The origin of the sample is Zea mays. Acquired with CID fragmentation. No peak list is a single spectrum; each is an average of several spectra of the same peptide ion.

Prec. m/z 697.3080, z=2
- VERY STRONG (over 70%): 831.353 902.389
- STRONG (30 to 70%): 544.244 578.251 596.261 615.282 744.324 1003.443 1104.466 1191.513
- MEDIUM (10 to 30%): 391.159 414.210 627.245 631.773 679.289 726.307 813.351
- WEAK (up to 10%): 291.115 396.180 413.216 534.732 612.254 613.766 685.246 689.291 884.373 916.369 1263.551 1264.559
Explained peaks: y4 at 544.244; y5 at 615.282; y6 at 744.324; y7 at 831.353; y8 at 902.389; y9 at 1003.443; y11 at 1191.513; y11^2 at 596.261; y12^2 at 631.773; b4 at 391.159; y3-NH3 at 396.180; y6-H2O at 726.307; y7-H2O at 813.351; y8-H2O at 884.373
Sequence: MASTTASEAMHEK (very high, 99%)
Modifications: none
Molecular formula: C55H92N16O22S2
Intensity explained: 74%
Backbone bonds with an ion: 8 of 12
Residues the ladder does not order: S3-T4, M10-K13